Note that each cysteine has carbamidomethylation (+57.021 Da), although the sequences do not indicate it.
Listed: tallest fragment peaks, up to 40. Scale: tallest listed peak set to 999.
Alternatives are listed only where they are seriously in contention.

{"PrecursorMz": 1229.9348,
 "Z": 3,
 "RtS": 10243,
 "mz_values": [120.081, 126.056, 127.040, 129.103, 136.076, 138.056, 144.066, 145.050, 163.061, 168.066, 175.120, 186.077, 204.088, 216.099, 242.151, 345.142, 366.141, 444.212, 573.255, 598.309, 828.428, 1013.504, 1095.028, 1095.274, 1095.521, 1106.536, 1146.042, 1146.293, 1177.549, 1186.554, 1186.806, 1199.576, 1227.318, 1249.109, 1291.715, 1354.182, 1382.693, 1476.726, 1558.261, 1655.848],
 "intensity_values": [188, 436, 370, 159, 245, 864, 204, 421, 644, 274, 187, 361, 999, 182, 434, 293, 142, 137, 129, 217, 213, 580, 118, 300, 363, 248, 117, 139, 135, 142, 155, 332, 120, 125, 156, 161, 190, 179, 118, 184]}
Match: SGAEVEYSTGPIVWGEPGTN[Deamidated]GQHAFYQLIHQGTR
Posterior probability: 0.85
Mods: deamidation on N20
Molecular formula: C164H239N45O53
Calculated monoisotopic mass: 3686.7390 Da
Share of listed intensity explained: 34%
Cleavages seen: 13 of 33
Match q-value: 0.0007
Order not shown by the fragments: S1-A3, Y7-T9, P11-I12, G15-E16, P17-N20, G21-I29, H30-T33
Assignments: 175.120 (y1 +R), 598.309 (y5), 1655.848 (y14), 828.428 (y14(2+)), 1013.504 (y18(2+)), 1106.536 (y20(2+) +GE), 1199.576 (y21(2+) +W), 1249.109 (y22(2+) +V), 1354.182 (y24(2+) +PI), 1382.693 (y25(2+) +G), 1558.261 (y28(2+) +YST), 216.099 (b3 +SGA), 345.142 (b4 +E), 444.212 (b5 +V), 573.255 (b6 +E), 120.081 (immonium F), 136.076 (immonium Y)

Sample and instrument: The sample derives from Bombyx mori. Proteins were cut into peptides with trypsin. Tandem mass spectra were obtained on Q Exactive HF by means of HCD fragmentation.